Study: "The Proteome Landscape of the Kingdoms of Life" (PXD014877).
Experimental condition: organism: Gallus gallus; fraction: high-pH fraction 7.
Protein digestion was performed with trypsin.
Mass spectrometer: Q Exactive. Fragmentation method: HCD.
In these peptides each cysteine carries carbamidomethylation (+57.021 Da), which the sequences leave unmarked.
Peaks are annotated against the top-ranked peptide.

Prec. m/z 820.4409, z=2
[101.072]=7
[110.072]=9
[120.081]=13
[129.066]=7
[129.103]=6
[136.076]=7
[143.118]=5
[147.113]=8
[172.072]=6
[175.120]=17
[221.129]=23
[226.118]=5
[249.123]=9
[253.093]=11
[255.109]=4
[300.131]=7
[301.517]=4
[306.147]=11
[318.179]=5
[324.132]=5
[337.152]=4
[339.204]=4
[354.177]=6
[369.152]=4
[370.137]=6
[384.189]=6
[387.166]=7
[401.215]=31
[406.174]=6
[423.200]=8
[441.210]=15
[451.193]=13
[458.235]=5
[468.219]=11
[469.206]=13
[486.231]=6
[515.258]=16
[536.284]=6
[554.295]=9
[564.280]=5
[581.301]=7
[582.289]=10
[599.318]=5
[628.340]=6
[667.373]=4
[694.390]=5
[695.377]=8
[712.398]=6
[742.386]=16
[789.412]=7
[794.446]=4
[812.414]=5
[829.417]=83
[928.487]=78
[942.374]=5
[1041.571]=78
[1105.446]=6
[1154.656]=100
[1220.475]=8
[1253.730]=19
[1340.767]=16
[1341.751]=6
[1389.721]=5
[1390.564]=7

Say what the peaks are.
* 101.072 = a_2
* 129.066 = b_2
* 172.072 = int. GN
* 175.120 = y_1
* 300.131 = b_4
* 369.152 = b_5-H2O
* 370.137 = b_5-NH3
* 384.189 = y_3-NH3
* 387.166 = b_5
* 401.215 = y_3
* 458.235 = a_6
* 468.219 = b_6-H2O
* 469.206 = b_6-NH3
* 486.231 = b_6
* 515.258 = y_4
* 581.301 = b_7-H2O
* 582.289 = b_7-NH3
* 599.318 = b_7
* 628.340 = y_5
* 694.390 = b_8-H2O
* 695.377 = b_8-NH3
* 712.398 = b_8
* 742.386 = y_6
* 794.446 = b_9-NH3
* 829.417 = y_7
* 928.487 = y_8
* 1041.571 = y_9
* 1154.656 = y_10
* 1253.730 = y_11
* 1340.767 = y_12

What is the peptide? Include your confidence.
GAGNSVLLVSNLNPER (prob. 0.99)